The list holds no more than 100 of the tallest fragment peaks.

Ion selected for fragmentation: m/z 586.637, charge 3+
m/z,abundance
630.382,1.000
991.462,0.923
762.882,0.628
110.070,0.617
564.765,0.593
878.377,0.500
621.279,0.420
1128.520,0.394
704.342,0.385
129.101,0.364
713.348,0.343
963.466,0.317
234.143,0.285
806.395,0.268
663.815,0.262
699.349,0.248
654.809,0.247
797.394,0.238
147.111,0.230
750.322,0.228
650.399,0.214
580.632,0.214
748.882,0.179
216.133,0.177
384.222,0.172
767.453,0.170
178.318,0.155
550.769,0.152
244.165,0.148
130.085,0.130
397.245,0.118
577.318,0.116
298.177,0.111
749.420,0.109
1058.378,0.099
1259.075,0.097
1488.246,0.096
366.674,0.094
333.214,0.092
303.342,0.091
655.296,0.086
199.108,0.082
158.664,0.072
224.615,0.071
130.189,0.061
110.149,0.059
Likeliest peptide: RWYDEQIHPTVVSK (confidence 99%)
PTMs: none | Bond coverage: 9 of 13 | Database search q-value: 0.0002 | Neutral mass: 1756.889 Da | Order taken from the database: R1-D4, P9-T10
Identified fragments: 630.382 = y6 | 991.462 = b7 | 762.882 = b12 2+ | 110.070 = imm(H) | 564.765 = b8 2+ | 878.377 = b6 | 621.279 = b4 | 1128.520 = b8 | 704.342 = b11-H2O 2+ | 129.101 = y1-H2O | 713.348 = b11 2+ | 963.466 = a7 | 234.143 = y2 | 806.395 = b13 2+ | 663.815 = b10 2+ | 699.349 = y12-H2O 2+ | 654.809 = b10-H2O 2+ | 797.394 = b13-H2O 2+ | 147.111 = y1 | 750.322 = b5 | 580.632 = prec-H2O 3+ | 216.133 = y2-H2O | 384.222 = y7 2+ | 130.085 = y1-NH3 | 397.245 = int PTVV | 298.177 = int PTV | 749.420 = y7-H2O | 333.214 = y3 | 655.296 = b10-NH3 2+ | 199.108 = int PT

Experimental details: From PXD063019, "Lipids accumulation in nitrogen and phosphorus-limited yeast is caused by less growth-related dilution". Organisms in this study: Yarrowia lipolytica and Rhodotorula toruloides. Conditions of this sample: strain: IFO0880; material: cells; method: label-free data-dependent acquisition, Orbitrap Fusion Lumos. Proteolytic enzyme: trypsin. Acquired with HCD fragmentation.